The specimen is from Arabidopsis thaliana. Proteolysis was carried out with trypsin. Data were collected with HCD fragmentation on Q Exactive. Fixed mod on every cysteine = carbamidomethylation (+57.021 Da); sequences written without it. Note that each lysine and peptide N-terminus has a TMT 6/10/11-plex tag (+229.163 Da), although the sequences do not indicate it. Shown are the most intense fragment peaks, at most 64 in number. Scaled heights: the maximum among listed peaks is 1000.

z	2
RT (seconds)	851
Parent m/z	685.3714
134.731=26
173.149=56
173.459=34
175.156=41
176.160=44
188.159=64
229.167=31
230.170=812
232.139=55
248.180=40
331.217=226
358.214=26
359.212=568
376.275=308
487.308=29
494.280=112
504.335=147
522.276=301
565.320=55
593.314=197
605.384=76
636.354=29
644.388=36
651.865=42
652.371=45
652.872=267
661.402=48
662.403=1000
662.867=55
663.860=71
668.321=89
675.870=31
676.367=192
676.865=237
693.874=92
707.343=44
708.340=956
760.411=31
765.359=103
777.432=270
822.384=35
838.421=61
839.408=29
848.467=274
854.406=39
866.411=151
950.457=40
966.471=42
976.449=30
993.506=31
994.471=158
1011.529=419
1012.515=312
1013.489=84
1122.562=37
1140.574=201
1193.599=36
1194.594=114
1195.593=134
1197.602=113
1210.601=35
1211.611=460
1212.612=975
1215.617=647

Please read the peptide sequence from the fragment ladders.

With m/z 685.3714 and charge 2+, the precursor has a neutral mass of 1368.728 Da.

The y ladder begins at 19.018 (water plus a proton) and is read from the C-terminus:
y1 376.275: +357.257 = K(+229.16)
y2 504.335: +128.060 = Q
y3 605.384: +101.049 = T
y4 662.403: +57.019 = G
y5 777.432: +115.029 = D
y6 848.467: +71.035 = A
y7 1011.529: +163.062 = Y
Between the last y ion and the whole peptide (MH+): 358.21 = E with the terminal +229.16

Series: b; read from: N-terminus; start: a proton (1.007):
b1 359.212: +358.205 = E with the terminal +229.16
b2 522.276: +163.064 = Y
b3 593.314: +71.038 = A
b4 708.340: +115.026 = D
b5 765.359: +57.019 = G
b6 866.411: +101.052 = T
b7 994.471: +128.060 = Q
What remains between the final b ion and the whole peptide (MH+, less water)? 357.25 = K(+229.16)

The peptide in the match is EYADGTQK, at 1368.729 Da by calculation.

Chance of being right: 0.99
Labelled peaks:
intact tag	230.170
a1	331.217
b1	359.212
y1	376.275
y2-NH3	487.308
a2	494.280
y2	504.335
b2	522.276
a3	565.320
b3	593.314
y3	605.384
y4-H2O	644.388
y4	662.403
prec-H2O^2+	676.367
prec-NH3^2+	676.865
b4	708.340
y5-NH3	760.411
b5	765.359
y5	777.432
y6	848.467
b6	866.411
a7	966.471
b7-H2O	976.449
b7	994.471
y7	1011.529